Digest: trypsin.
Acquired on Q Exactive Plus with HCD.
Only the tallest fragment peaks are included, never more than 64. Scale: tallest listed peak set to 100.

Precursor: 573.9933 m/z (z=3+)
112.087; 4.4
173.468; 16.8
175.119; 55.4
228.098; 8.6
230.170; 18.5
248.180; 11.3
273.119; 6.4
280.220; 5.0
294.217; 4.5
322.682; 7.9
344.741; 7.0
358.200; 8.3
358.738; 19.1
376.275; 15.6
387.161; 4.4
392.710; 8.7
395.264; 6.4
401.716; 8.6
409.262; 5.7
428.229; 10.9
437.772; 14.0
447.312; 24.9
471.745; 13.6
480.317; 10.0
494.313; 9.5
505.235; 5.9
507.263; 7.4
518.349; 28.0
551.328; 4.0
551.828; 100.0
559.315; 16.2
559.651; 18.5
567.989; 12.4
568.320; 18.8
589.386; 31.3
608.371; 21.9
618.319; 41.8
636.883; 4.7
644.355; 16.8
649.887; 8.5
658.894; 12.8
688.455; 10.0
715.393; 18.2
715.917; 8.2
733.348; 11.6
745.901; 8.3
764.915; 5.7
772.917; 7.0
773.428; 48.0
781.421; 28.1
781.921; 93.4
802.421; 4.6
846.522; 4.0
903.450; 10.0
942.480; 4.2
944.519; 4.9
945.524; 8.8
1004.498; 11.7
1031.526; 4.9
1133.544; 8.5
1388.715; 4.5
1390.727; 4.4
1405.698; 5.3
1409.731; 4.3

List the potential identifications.
[+229.1629]-K[+229.1629]ETGIDLTNDR, almost certain

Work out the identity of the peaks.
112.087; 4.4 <R-NH3 immonium>
173.468; 16.8 <?>
175.119; 55.4 <y1>
228.098; 8.6 <?>
230.170; 18.5 <whole tag>
248.180; 11.3 <?>
273.119; 6.4 <y2-NH3>
280.220; 5.0 <?>
294.217; 4.5 <b1(2+)>
322.682; 7.9 <?>
344.741; 7.0 <?>
358.200; 8.3 <?>
358.738; 19.1 <b2(2+)>
376.275; 15.6 <?>
387.161; 4.4 <y3-NH3>
392.710; 8.7 <?>
395.264; 6.4 <?>
401.716; 8.6 <?>
409.262; 5.7 <b3(2+)>
428.229; 10.9 <?>
437.772; 14.0 <b4(2+)>
447.312; 24.9 <?>
471.745; 13.6 <?>
480.317; 10.0 <?>
494.313; 9.5 <b5(2+)>
505.235; 5.9 <y4>
507.263; 7.4 <?>
518.349; 28.0 <?>
551.328; 4.0 <?>
551.828; 100.0 <b6(2+)>
559.315; 16.2 <?>
559.651; 18.5 <?>
567.989; 12.4 <precursor-H2O(3+)>
568.320; 18.8 <precursor-NH3(3+)>
589.386; 31.3 <?>
608.371; 21.9 <b7(2+)>
618.319; 41.8 <y5>
636.883; 4.7 <?>
644.355; 16.8 <?>
649.887; 8.5 <b8-H2O(2+)>
658.894; 12.8 <b8(2+)>
688.455; 10.0 <?>
715.393; 18.2 <?>
715.917; 8.2 <b9(2+)>
733.348; 11.6 <y6>
745.901; 8.3 <?>
764.915; 5.7 <b10-NH3(2+)>
772.917; 7.0 <?>
773.428; 48.0 <b10(2+)>
781.421; 28.1 <?>
781.921; 93.4 <?>
802.421; 4.6 <?>
846.522; 4.0 <?>
903.450; 10.0 <y8>
942.480; 4.2 <?>
944.519; 4.9 <?>
945.524; 8.8 <?>
1004.498; 11.7 <y9>
1031.526; 4.9 <?>
1133.544; 8.5 <y10>
1388.715; 4.5 <?>
1390.727; 4.4 <?>
1405.698; 5.3 <?>
1409.731; 4.3 <?>
Another precursor seems to contribute: [+229.1629]-SAGAGAASASAVAAAK[+229.1629]/3 at m/z 573.66, with y1 376.275, y2 447.312, y3 518.349, y4 589.386, b6 644.355, y5 688.455, b7 715.393, b8 802.421, y7 846.522, b11 1031.526